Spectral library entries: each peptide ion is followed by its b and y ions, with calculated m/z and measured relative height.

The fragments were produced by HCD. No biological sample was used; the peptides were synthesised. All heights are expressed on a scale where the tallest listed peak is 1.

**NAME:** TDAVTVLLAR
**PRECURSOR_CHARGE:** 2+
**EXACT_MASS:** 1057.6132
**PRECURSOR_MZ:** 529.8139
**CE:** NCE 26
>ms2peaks
175.119/0.02 "y1"
217.082/0.34 "b2"
246.156/0.06 "y2"
288.119/0.55 "b3"
336.724/0.01 "y6++"
359.240/0.08 "y3"
386.258/0.01 "y7++"
387.187/0.13 "b4"
421.777/0.01 "y8++"
472.324/0.21 "y4"
488.235/0.04 "b5"
571.393/0.21 "y5"
587.304/0.02 "b6"
672.440/1.00 "y6"
700.388/0.01 "b7"
771.509/0.25 "y7"
813.472/0.01 "b8"
842.546/0.32 "y8"
957.573/0.03 "y9"

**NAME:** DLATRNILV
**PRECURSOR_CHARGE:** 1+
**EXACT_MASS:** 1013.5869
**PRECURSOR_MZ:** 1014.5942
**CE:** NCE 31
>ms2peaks
229.118/0.05 "b2"
231.170/0.01 "y2"
300.155/0.06 "b3"
401.203/0.06 "b4"
557.304/0.16 "b5"
614.398/0.04 "y5"
671.347/0.11 "b6"
715.446/0.02 "y6"
784.431/0.06 "b7"
786.483/0.05 "y7"
897.515/0.15 "b8"
899.567/1.00 "y8"

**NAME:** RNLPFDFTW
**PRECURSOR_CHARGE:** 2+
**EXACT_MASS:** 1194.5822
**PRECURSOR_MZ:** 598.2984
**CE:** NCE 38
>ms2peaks
205.097/0.28 "y1"
241.148/0.02 "b4++"
271.151/0.05 "b2"
306.145/0.16 "y2"
372.195/0.01 "b6++"
384.235/0.18 "b3"
481.288/0.01 "b4"
496.253/0.01 "b8++"
628.357/0.08 "b5"
743.383/1.00 "b6"
812.361/0.01 "y6"
890.452/0.13 "b7"
991.500/0.06 "b8"

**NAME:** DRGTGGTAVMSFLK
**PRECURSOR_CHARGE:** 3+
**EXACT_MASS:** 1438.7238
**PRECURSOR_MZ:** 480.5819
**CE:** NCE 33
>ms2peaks
147.113/0.24 "y1"
260.197/0.27 "y2"
272.135/0.02 "b2"
313.173/0.04 "y5++"
323.151/0.03 "b7++"
358.670/0.02 "b8++"
362.707/0.03 "y6++"
407.265/0.11 "y3"
430.204/0.04 "b4"
448.749/0.04 "y8++"
487.226/0.09 "b5"
494.297/0.50 "y4"
544.247/0.34 "b6"
556.294/0.01 "y11++"
625.338/1.00 "y5"
645.295/0.40 "b7"
647.316/0.02 "b13++"
716.332/0.60 "b8"
724.406/0.44 "y6"
795.443/0.15 "y7"
815.401/0.12 "b9"

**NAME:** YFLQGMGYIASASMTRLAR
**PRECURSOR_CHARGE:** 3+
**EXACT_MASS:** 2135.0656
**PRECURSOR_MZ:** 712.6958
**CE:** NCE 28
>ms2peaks
175.119/0.06 "y1"
311.139/0.48 "b2"
424.223/0.09 "b3"
496.769/0.01 "y9++"
532.287/0.06 "y10++"
552.282/0.03 "b4"
588.830/0.05 "y11++"
670.361/0.06 "y12++"
698.872/0.33 "y13++"
764.392/0.15 "y14++"
792.903/1.00 "y15++"
856.932/0.66 "y16++"
913.474/0.70 "y17++"
987.008/0.04 "y18++"

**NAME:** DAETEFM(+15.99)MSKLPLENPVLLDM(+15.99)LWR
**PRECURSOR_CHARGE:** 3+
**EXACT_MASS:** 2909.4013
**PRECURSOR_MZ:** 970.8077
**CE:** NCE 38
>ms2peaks
175.119/0.66 "y1"
187.071/1.00 "b2"
316.114/0.63 "b3"
361.198/0.31 "y2"
417.162/0.30 "b4"
474.282/0.24 "y3"
546.204/0.39 "b5"
621.318/0.47 "y4"
693.273/0.28 "b6"
736.345/0.67 "y5"
840.308/0.22 "b7"
849.429/0.58 "y6"
962.513/0.99 "y7"
970.537/0.31 "y16++"
1061.581/0.26 "y8"
1158.634/0.80 "y9"
1299.560/0.39 "b11"
1611.856/0.17 "y13"

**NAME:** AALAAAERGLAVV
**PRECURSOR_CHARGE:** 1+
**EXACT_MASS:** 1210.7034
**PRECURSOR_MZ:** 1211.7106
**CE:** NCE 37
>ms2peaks
143.081/0.19 "b2"
217.155/0.05 "y2"
256.166/1.00 "b3"
327.203/0.94 "b4"
398.240/0.79 "b5"
469.277/0.40 "b6"
598.320/0.17 "b7"
614.398/0.55 "y6"
743.441/0.07 "y7"
754.421/0.49 "b8"
811.442/0.10 "b9"
814.478/0.09 "y8"
885.515/0.07 "y9"
924.526/0.09 "b10"
956.552/0.08 "y10"
995.563/0.16 "b11"
1094.632/0.17 "b12"

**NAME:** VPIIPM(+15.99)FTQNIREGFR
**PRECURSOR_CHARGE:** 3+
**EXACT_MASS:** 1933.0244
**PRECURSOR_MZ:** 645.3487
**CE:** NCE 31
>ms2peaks
175.119/0.01 "y1"
197.128/0.13 "b2"
310.213/0.17 "b3"
379.209/0.02 "y3"
423.297/0.09 "b4"
508.251/0.01 "y4"
510.273/0.01 "y8++"
560.797/0.01 "y9++"
634.331/0.03 "y10++"
707.848/0.03 "y11++"
756.375/1.00 "y12++"
812.917/0.19 "y13++"
869.459/0.14 "y14++"
917.985/0.06 "y15++"

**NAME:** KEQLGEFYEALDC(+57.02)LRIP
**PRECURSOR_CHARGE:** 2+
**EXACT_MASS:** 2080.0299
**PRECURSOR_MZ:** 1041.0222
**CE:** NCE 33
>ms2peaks
116.071/0.11 "y1"
258.145/0.21 "b2"
385.256/0.26 "y3"
386.203/0.32 "b3"
499.287/0.20 "b4"
658.370/1.00 "y5"
685.352/0.29 "b6"
773.397/0.41 "y6"
832.420/0.26 "b7"
886.482/0.19 "y7"
926.949/0.46 "b15++"
957.519/0.46 "y8"
1086.561/0.37 "y9"
1124.526/0.25 "b9"
1249.625/0.56 "y10"
1396.693/0.24 "y11"
1582.757/0.22 "y13"

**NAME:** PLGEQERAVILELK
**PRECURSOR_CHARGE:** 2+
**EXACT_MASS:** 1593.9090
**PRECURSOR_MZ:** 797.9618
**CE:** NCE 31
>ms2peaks
147.113/0.50 "y1"
211.144/0.16 "b2"
260.197/0.84 "y2"
268.166/0.03 "b3"
389.239/0.14 "y3"
397.208/0.07 "b4"
441.227/0.12 "b8++"
490.762/0.50 "b9++"
502.324/0.27 "y4"
525.267/0.02 "b5"
547.304/0.62 "b10++"
599.861/0.03 "y10++"
603.846/0.39 "b11++"
615.408/0.14 "y5"
668.367/0.82 "b12++"
692.893/0.14 "y12++"
724.909/0.10 "b13++"
749.435/0.10 "y13++"
810.410/0.03 "b7"
881.448/0.07 "b8"
941.614/0.03 "y8"
980.516/0.43 "b9"
1093.600/0.49 "b10"
1198.715/0.03 "y10"
1206.684/0.36 "b11"
1335.727/1.00 "b12"
1384.779/0.17 "y12"
1448.811/0.16 "b13"

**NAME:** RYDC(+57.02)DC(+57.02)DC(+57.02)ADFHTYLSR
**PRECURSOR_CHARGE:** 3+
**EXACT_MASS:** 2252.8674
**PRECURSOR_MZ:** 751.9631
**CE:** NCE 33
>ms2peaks
175.119/0.18 "y1"
262.151/0.13 "y2"
320.172/0.06 "b2"
320.177/0.06 "y5++"
355.632/0.06 "b5++"
375.235/0.14 "y3"
388.706/0.39 "y6++"
435.199/0.29 "b3"
435.647/0.02 "b6++"
462.240/0.24 "y7++"
493.161/0.07 "b7++"
519.754/0.07 "y8++"
538.298/0.43 "y4"
555.272/0.04 "y9++"
573.176/0.03 "b8++"
595.229/0.10 "b4"
608.694/0.02 "b9++"
635.288/0.16 "y10++"
639.346/1.00 "y5"
666.208/0.04 "b10++"
692.801/0.01 "y11++"
710.256/0.36 "b5"
772.816/0.05 "y12++"
776.405/0.50 "y6"
808.272/0.08 "b12++"
858.795/0.08 "b13++"
870.287/0.10 "b6"
910.345/0.03 "y14++"
923.473/0.21 "y7"
940.327/0.03 "b14++"
967.859/0.01 "y15++"
985.314/0.48 "b7"
996.869/0.01 "b15++"
1038.500/0.23 "y8"
1040.385/0.01 "b16++"
1049.390/0.01 "y16++"
1109.537/0.11 "y9"
1145.344/0.06 "b8"
1216.382/0.05 "b9"
1269.568/0.03 "y10"
1331.409/0.52 "b10"
1384.595/0.02 "y11"
1478.477/0.19 "b11"

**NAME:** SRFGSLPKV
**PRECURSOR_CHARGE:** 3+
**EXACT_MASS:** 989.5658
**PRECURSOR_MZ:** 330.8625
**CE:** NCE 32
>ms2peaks
118.086/0.06 "y1"
172.121/0.02 "y3++"
228.663/0.02 "y4++"
244.140/0.06 "b2"
246.181/0.31 "y2"
343.234/1.00 "y3"
391.209/0.02 "b3"
448.230/0.07 "b4"
456.318/0.06 "y4"
535.262/0.15 "b5"

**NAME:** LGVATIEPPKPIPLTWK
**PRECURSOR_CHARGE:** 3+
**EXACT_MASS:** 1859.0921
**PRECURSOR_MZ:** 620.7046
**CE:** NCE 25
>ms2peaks
147.113/0.12 "y1"
171.113/0.20 "b2"
270.181/0.22 "b3"
322.692/0.02 "y5++"
333.192/0.03 "y2"
341.218/0.08 "b4"
434.240/0.02 "y3"
442.266/0.03 "b5"
588.861/0.30 "y10++"
644.377/0.16 "y5"
653.382/0.12 "y11++"
709.924/0.18 "y12++"
760.448/0.58 "y13++"
795.966/1.00 "y14++"
845.501/0.20 "y15++"
854.513/0.04 "y7"
874.011/0.54 "y16++"
1176.714/0.03 "y10"